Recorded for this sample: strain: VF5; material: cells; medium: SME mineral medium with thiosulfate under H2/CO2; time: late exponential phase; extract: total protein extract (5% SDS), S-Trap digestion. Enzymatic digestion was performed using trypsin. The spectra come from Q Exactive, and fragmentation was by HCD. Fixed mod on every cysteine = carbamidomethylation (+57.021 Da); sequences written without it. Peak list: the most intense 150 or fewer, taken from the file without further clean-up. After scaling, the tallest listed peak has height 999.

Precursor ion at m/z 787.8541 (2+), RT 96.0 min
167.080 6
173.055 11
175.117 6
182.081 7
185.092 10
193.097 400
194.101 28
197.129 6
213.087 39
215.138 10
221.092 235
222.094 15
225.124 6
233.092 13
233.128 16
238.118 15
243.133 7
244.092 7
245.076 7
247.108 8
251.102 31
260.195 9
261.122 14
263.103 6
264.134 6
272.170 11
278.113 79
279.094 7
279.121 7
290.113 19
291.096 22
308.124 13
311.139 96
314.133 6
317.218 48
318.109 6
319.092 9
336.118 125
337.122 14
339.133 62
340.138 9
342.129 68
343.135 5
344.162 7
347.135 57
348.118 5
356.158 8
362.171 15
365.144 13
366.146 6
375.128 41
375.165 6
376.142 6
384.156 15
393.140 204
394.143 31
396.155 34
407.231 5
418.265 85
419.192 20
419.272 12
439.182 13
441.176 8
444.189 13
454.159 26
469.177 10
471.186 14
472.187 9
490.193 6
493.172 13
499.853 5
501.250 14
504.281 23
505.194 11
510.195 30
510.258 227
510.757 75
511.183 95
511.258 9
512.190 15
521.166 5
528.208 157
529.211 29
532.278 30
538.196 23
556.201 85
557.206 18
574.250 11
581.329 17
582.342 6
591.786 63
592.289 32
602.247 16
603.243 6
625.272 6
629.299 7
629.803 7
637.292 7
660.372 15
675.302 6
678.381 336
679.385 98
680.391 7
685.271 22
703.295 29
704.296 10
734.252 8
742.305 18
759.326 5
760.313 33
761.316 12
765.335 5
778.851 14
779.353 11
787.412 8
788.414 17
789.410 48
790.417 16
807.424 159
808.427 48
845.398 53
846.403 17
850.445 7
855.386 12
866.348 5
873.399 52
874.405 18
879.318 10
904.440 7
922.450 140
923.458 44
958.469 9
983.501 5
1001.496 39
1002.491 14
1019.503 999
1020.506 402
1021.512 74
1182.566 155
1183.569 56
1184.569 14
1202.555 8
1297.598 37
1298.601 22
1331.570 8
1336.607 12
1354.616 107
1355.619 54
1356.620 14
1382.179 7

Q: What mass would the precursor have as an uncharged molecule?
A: (m/z − 1.00728) × 2 = 1573.694 Da.

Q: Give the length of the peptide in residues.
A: Peptide length = 14 residues.

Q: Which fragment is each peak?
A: y9 1019.50, y9+i 1020.51, a2 193.10, y6 678.38, b2 221.09, y9^2 510.26, b4 393.14, y7 807.42, a5 528.21, y10 1182.57, y8 922.45, internal YGD 336.12, y12 1354.62, y6+i 679.39, y4 418.27, b5 556.20, b3 278.11, y9^2+i 510.76, y9+2i 1021.51, internal PDE 342.13, y10^2 591.79, y10+i 1183.57, y12+i 1355.62, y7+i 808.43, y3 317.22, y8+i 923.46, b4-H2O 375.13, y9-H2O 1001.50, internal PD 213.09, y11 1297.60, y10^2+i 592.29, b4+i 394.14, internal PYTGI 532.28, internal PDEPYT 703.30, a5+i 529.21, a2+i 194.10, b5-H2O 538.20, y11+i 1298.60, internal PYTG 419.19, b5+i 557.21, y5 581.33, internal YP-CO 233.13, internal PDEPY 602.25, b2+i 222.09, y6-H2O 660.37, internal PYT 362.17, y12+2i 1356.62, y10+2i 1184.57, y9-H2O^2 501.25, internal YP 261.12, y9-H2O+i 1002.49, precursor-H2O^2 778.85, internal YGD+i 337.12, a4 365.14, internal PDEP 439.18, y12-H2O 1336.61, y4+i 419.27, internal YPDE 505.19, precursor-H2O^2+i 779.35, internal GD 173.06, b8-H2O 879.32, internal PDEPYT+i 704.30, internal PD-CO 185.09, y2 260.20, y9^2+2i 511.26, internal DE 245.08, internal PYT-H2O 344.16, y8-H2O 904.44, y6+2i 680.39, a4+i 366.15, internal PDE+i 343.14

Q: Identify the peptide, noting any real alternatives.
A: GYGDYPDEPYTGIK (prob. 99%)

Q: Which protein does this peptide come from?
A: Hydrogenase large subunit (mbhL1, O66895), residues 311 to 324.

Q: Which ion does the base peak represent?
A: That peak, m/z 1019.503, is y9: the last 9 residues (PDEPYTGIK), charge 1+.